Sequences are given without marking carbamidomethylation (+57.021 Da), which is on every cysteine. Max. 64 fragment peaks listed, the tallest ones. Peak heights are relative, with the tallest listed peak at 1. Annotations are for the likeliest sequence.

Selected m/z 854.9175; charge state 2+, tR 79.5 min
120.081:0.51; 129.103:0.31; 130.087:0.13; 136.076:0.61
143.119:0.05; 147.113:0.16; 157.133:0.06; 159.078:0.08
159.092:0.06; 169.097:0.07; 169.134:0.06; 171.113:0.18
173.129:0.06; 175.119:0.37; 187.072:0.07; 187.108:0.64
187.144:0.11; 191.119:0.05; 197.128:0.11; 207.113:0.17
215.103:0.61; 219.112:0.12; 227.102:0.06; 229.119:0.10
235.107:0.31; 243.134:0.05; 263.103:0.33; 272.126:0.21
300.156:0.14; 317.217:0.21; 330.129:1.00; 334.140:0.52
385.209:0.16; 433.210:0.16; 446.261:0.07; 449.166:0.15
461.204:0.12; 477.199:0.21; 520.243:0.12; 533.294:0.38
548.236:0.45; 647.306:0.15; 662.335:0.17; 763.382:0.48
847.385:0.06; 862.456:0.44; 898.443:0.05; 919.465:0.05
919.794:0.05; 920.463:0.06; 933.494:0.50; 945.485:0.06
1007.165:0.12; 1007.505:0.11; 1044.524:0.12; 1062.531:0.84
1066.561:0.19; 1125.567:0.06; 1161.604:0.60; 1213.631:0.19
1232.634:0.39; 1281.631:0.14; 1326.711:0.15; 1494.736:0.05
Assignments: immonium F 120.081; y1-H2O 129.103; y1-NH3 130.087; int(AV-CO) 143.119; y1 147.113; int(EG-CO) 159.078; int(AV) 171.113; int(EG) 187.072; a2 187.108; int(FA-CO) 191.119; b2 215.103; int(FA) 219.112; int(VE) 229.119; int(DF-CO) 235.107; int(DF) 263.103; int(AVE) 300.156; y3 317.217; b3 330.129; int(DFA) 334.140; int(VDFA) 433.210; y4 446.261; b4 477.199; a5 520.243; y5 533.294; b5 548.236; b6 647.306; y6 662.335; y7 763.382; b8 847.385; y8 862.456; y9 933.494; y10-H2O 1044.524; y10 1062.531; y11 1161.604; y12 1232.634; y14 1494.736
What it could be:
#1 DVDFAVEAVTESEGLK, probability 99%
Modified residues: none | Chemical formula: C74H117N17O29 | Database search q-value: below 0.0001 | Protein match: 3-hydroxybutyryl-CoA dehydrogenase (mmgB, Q1D5U1) | Order taken from the database: D1-V2, G14-L15

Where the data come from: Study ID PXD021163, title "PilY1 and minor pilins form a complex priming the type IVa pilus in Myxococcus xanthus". The sample originates from Myxococcus xanthus DK 1622. The sample was digested using trypsin. Spectra were acquired on Q Exactive.